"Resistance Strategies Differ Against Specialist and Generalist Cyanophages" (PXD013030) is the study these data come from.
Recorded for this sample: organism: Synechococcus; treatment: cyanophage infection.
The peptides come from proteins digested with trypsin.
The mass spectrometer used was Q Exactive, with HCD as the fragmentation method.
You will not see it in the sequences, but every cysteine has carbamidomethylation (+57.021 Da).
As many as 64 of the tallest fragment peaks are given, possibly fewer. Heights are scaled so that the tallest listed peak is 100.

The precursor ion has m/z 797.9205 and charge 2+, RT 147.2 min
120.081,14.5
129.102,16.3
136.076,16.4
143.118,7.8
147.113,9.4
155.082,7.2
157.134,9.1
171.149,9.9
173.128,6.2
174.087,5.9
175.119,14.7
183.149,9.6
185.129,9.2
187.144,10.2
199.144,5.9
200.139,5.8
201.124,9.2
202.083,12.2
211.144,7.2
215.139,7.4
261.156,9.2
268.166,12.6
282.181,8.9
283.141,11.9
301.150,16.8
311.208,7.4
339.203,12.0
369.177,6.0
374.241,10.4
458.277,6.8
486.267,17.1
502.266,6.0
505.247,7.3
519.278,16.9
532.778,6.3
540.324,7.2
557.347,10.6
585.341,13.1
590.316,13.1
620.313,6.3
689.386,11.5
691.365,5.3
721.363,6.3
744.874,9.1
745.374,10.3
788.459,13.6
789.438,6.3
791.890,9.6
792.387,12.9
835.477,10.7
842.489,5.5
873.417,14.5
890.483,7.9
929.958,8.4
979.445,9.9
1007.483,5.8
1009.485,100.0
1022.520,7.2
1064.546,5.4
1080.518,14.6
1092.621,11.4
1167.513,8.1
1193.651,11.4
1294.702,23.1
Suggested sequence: NSVTTGSIYQAVINK (90%)
Theoretical neutral mass: 1593.8362 Da
Mass error: -6.1 ppm
Share of listed intensity explained: 21%
Bond coverage: 7 of 14
Peptide ends: one end was not made by the enzyme
Assignments: y1+ at 147.113, y2+ at 261.156, y3+ at 374.241, y7+ at 835.477, y11+ at 1193.651, y12+ at 1294.702, b2+ at 202.083, b3+ at 301.150, y1-H2O+ at 129.102, b3-H2O+ at 283.141, a2+ at 174.087, imm. Y at 136.076